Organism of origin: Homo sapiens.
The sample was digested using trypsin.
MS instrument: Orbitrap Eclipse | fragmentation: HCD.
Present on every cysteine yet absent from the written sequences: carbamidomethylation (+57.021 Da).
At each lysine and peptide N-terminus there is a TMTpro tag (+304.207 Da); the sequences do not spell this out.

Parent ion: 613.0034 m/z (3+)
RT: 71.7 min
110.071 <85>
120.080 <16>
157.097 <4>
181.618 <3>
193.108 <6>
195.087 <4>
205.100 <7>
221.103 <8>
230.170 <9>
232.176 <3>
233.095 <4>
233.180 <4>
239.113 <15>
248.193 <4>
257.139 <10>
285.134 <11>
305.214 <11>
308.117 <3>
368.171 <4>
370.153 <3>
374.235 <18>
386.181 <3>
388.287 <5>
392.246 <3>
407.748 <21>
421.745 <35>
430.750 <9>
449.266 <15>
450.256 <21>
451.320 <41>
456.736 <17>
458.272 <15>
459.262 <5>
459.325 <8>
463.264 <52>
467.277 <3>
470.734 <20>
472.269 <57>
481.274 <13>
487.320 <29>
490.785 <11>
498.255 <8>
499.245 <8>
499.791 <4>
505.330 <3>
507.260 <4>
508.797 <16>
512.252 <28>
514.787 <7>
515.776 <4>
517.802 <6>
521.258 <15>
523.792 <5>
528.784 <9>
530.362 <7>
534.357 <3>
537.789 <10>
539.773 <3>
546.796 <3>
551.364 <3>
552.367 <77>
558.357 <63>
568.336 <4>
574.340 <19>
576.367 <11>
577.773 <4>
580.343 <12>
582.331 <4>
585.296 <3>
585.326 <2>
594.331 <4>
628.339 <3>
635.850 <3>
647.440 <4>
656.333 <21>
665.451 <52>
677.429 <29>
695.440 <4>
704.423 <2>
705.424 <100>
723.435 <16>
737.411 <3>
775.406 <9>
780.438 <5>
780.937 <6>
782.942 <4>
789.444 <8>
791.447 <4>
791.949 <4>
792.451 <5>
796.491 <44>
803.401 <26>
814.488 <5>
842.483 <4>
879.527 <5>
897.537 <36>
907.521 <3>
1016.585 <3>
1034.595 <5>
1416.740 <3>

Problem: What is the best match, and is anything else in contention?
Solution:
#1 S[Phospho]LAFHTMLTK: 99%

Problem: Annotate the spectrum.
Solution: 110.071 [H immonium], 120.080 [F immonium], 205.100 [int TM-CO], 221.103 [int HT-H2O], 233.095 [int TM], 239.113 [int HT], 257.139 [int FH-CO], 285.134 [int FH], 305.214 [intact tag], 368.171 [int FHT-H2O], 370.153 [int HTM], 386.181 [int FHT], 421.745 [b5-H3PO4 2+], 451.320 [y1], 470.734 [b5 2+], 472.269 [b6-H3PO4 2+], 487.320 [b2-H3PO4], 508.797 [y6-H2O 2+], 512.252 [b6-H2O 2+], 517.802 [y6 2+], 521.258 [b6 2+], 534.357 [y2-H2O], 537.789 [b7-H3PO4 2+], 552.367 [y2], 558.357 [b3-H3PO4], 577.773 [b7-H2O 2+], 580.343 [precursor-H3PO4 3+], 582.331 [y7-H2O 2+], 585.296 [b2], 594.331 [b8-H3PO4 2+], 628.339 [a3], 647.440 [y3-H2O], 656.333 [b3], 665.451 [y3], 705.424 [b4-H3PO4], 775.406 [a4], 796.491 [y4], 803.401 [b4], 842.483 [b5-H3PO4], 879.527 [y5-H2O], 897.537 [y5], 1016.585 [y6-H2O], 1034.595 [y6]

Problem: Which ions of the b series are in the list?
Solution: b2, b3, b4, b5 and b6.

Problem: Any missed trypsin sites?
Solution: No site was missed.

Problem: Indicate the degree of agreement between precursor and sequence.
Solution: From the calculated m/z, 613.0028, an error of +1.0 ppm follows.